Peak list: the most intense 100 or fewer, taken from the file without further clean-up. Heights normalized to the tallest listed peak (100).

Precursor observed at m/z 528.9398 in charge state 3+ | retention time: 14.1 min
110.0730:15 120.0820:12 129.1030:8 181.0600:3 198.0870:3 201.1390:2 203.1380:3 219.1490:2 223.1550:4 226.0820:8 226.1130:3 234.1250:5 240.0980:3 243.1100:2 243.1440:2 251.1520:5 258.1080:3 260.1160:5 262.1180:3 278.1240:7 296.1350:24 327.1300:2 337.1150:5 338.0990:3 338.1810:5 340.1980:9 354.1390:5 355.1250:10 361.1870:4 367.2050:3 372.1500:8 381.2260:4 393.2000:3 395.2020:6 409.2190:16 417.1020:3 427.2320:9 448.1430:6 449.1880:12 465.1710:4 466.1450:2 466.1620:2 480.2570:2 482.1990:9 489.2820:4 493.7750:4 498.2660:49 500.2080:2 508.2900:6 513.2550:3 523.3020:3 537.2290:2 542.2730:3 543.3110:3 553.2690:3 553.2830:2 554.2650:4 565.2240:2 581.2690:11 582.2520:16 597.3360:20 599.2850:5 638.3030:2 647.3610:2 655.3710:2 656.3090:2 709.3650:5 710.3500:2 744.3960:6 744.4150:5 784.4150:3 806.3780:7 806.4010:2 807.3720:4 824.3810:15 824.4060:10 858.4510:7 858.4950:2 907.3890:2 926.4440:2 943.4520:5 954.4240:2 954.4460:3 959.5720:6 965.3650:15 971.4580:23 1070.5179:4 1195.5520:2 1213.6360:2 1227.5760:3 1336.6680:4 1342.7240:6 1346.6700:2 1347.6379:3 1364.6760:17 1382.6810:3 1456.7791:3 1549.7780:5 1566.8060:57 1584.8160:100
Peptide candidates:
1) QNEQVKNFVASHIA, 0.99
Elemental formula: C69H109N21O22 | Calculated mass: 1583.8056 Da | Cleavages seen: 12 of 13 | Protein's organism: Homo sapiens | Order not fixed by the main ion series: I13-A14
Interpreted peaks: 110.0730 immonium H, 120.0820 immonium F, 203.1380 y2, 223.1550 int HI-28, 226.0820 b2-17, 234.1250 int NF-28, 240.0980 int EQ-18, 243.1100 b2, 243.1440 int KN, 251.1520 int HI, 258.1080 int EQ, 262.1180 int NF, 278.1240 int ASH-18, 296.1350 int ASH, 338.1810 int SHI, 340.1980 y3, 354.1390 b3-18, 355.1250 b3-17, 361.1870 int NFV, 372.1500 b3, 395.2020 int VASH, 409.2190 y4-18, 427.2320 y4, 480.2570 y5-18, 482.1990 b4-18, 489.2820 int VKNF, 493.7750 y9^2+, 498.2660 y5, 500.2080 b4, 543.3110 y10^2+, 581.2690 b5-18, 582.2520 b5-17, 597.3360 y6, 599.2850 b5, 709.3650 b6-18, 710.3500 b6-17, 744.3960 y7, 824.3810 b7-17, 858.4510 y8, 971.4580 b8-17, 1070.5179 b9-17, 1342.7240 y12, 1364.6760 b12-18, 1382.6810 b12, 1456.7791 y13, 1584.8160 p

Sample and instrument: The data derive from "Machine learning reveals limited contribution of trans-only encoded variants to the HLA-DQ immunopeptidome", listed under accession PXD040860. Source organism: Homo sapiens. Recorded for this sample: run type: fraction series; strain: IHW09072; material: HLA-homozygous B lymphoblastoid cells; medium: RPMI with 15% fetal bovine serum and sodium pyruvate; extract: HLA-DQ-bound peptides (SPVL3 antibody affinity eluate); fraction: RP-HPLC fraction 21. These are peptides measured without any protease digest. Which instrument? TripleTOF 5600.